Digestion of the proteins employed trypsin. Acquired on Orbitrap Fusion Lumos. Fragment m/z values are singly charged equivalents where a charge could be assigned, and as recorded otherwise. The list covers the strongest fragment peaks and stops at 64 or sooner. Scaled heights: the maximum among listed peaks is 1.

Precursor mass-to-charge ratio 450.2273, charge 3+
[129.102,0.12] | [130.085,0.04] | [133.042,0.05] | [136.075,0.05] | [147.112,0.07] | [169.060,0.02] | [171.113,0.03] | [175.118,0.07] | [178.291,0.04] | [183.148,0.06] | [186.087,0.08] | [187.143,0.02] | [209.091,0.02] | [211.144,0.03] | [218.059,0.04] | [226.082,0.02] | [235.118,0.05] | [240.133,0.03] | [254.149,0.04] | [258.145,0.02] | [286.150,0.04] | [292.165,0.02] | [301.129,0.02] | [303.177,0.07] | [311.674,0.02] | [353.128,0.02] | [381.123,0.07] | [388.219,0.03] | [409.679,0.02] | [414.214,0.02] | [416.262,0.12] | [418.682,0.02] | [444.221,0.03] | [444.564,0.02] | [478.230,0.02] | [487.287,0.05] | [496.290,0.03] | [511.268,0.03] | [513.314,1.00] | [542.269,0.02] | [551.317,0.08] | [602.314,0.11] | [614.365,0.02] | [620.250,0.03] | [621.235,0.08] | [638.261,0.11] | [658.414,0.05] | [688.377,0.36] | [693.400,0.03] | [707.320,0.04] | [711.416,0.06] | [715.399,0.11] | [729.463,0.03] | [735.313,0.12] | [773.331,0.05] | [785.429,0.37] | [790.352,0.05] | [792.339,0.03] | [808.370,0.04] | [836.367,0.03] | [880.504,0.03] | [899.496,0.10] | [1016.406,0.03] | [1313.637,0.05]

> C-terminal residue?
Arginine, R.

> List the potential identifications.
C(+57.02)GYKEPTPIQR (99%)

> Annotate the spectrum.
mz,ion
133.042,a1
136.075,imm Y
175.118,y1
183.148,int PI-CO
211.144,int PI
218.059,b2
240.133,int KE-H2O
258.145,int KE
286.150,y2-NH3
292.165,int YK
303.177,y2
353.128,a3
381.123,b3
409.679,b7-H2O 2+
416.262,y3
418.682,b7 2+
444.221,precursor-H2O 3+
478.230,int GYKE
496.290,y4-NH3
513.314,y4
614.365,y5
620.250,b5-H2O
621.235,b5-NH3
638.261,b5
693.400,y6-H2O
707.320,a6
711.416,y6
735.313,b6
808.370,a7
836.367,b7

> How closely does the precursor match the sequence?
The expected m/z is 450.2274, making the error -0.3 ppm.

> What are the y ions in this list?
y1, y2, y3, y4, y5 and y6.

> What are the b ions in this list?
b2, b3, b5, b6 and b7.

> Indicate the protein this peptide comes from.
Probable ATP-dependent RNA helicase DDX23 (Ddx23, D3Z0M9), residues 408 to 418.